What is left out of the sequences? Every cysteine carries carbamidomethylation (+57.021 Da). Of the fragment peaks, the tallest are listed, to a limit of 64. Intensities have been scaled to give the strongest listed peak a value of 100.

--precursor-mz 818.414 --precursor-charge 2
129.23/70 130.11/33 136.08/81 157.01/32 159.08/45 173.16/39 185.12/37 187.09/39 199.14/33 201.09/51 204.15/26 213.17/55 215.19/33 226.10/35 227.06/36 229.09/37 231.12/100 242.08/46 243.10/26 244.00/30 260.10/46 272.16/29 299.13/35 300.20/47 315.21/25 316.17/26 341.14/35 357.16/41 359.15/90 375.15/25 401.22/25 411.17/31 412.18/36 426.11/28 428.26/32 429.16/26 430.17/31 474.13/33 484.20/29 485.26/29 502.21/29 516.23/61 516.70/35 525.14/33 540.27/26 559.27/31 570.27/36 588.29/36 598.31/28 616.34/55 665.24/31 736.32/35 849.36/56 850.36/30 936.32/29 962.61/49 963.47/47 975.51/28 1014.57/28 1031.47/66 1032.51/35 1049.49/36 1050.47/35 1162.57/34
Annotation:
y2	231.12
y4	375.15
y5	474.13
b3	260.10
b6	665.24
b7	736.32
b8	849.36
b9	962.61
b10	1049.49
b11	1162.57
y12-H2O++	598.31
b3-H2O	242.08
imm. Y	136.08
b8 isotope	850.36
Candidate peptides:
1) SGDYKNALLSLVGSDP | 99%
PTMs: none | Calculated monoisotopic mass: 1634.8152 Da | Cleavages seen: 9 of 15 | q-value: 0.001 | Observed mass: 1634.813 Da | Order not fixed by the main ion series: S1-D3, Y4-N6, G13-S14, D15-P16

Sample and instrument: Sample origin: Homo sapiens. Pilot clinical proteomics study testing whether proteins measured in residual ThinPrep cervical cytology samples (notably MCM3 and EVPL) can discriminate women with no lesion (NILM), ASC-US and low-grade lesion or worse (≥LSIL). These runs are the label-free DDA shotgun analyses of individual patient ThinPrep samples, measured in monthly batches on two Orbitrap instruments; targeted PRM was used for quantification. Sample conditions: material: cervical cytology cells (ThinPrep liquid-based sample); method: Orbitrap Fusion Lumos, DDA. The protease here was trypsin. Expect fragment mass errors of up to 0.5 m/z.